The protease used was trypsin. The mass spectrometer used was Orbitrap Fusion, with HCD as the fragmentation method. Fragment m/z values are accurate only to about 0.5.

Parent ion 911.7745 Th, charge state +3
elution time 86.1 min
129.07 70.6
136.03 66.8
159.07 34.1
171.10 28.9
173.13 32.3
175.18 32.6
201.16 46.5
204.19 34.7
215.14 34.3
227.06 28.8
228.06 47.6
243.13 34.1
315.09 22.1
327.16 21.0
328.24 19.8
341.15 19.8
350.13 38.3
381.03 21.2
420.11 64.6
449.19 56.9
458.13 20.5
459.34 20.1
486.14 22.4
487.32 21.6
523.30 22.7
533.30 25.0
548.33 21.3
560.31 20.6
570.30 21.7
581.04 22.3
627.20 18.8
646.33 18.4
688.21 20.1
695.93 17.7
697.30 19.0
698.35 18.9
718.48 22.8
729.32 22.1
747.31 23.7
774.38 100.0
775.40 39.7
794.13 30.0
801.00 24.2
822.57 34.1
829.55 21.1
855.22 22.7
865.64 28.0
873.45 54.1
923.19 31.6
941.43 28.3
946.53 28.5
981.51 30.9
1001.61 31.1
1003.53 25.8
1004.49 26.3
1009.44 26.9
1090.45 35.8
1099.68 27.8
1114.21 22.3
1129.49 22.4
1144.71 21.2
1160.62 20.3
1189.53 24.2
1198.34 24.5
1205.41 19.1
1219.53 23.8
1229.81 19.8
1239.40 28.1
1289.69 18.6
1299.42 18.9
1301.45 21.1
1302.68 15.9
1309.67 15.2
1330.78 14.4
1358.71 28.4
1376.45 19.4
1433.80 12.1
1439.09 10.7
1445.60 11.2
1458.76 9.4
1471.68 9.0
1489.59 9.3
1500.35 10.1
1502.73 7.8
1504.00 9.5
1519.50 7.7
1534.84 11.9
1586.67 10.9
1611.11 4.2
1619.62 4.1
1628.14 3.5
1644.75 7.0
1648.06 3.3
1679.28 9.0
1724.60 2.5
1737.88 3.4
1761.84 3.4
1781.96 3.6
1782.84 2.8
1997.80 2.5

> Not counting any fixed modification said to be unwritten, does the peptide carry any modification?
None.

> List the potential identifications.
ATGMNVNAMLSGPMGGDQQVGALISEGK
Conf.: 99%
Next best: none

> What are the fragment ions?
129.07: y1-H2O+
173.13: b2+
204.19: y2+
315.09: y3-H2O+
420.11: y4+
458.13: b5-NH3+
533.30: y5+
646.33: y6+
688.21: b7+ or b14++
774.38: y8+
775.40: y8+ isotope
794.13: y16++
822.57: y17++
873.45: y9+
1001.61: y10+
1003.53: b10+
1009.44: b21++
1090.45: b11+
1129.49: y11+ or b12-H2O+
1301.45: y13+
1358.71: y14+
1471.68: b16-H2O+ or y15-H2O+
1489.59: b16+ or y15+
1586.67: y16+

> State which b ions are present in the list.
b2, b10, b11 and b21.